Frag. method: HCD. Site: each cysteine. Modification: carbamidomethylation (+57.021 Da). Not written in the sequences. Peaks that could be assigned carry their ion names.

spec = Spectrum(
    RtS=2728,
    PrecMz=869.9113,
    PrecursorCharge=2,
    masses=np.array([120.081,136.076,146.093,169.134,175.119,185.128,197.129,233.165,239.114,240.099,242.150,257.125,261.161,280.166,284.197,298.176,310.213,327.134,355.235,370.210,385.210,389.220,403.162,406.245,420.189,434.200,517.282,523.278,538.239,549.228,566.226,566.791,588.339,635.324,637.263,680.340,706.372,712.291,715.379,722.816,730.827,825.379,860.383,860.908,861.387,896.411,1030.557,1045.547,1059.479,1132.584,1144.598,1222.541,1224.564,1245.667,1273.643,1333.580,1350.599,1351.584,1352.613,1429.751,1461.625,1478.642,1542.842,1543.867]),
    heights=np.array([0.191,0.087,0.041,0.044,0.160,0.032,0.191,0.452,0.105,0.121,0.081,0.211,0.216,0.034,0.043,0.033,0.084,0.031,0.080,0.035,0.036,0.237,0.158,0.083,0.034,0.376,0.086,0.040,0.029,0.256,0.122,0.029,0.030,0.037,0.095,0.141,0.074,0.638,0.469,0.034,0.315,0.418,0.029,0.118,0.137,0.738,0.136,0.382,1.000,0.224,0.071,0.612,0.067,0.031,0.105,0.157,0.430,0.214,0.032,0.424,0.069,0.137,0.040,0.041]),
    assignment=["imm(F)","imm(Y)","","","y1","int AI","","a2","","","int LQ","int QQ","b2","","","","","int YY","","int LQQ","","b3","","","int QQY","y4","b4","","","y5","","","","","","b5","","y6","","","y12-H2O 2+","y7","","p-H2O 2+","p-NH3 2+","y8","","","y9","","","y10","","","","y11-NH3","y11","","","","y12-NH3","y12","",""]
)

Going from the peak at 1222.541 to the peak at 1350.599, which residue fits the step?
A residue mass of 128.059, that of glutamine (Q), matches the observed gap of 128.058.

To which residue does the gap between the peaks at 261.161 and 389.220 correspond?
The gap comes to 128.059. The residue that fits is glutamine (Q), residue mass 128.059.

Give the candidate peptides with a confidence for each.
- FLQQYYAIYDSGDR, 99%

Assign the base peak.
m/z 1059.479, ion y9, the last 9 residues (YAIYDSGDR), charge 1+.

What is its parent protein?
Nuclear RNA export factor 1 (NXF1, Q9UBU9), residues 390 to 403.

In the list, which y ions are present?
y1, y4, y5, y6, y7, y8, y9, y10, y11 and y12.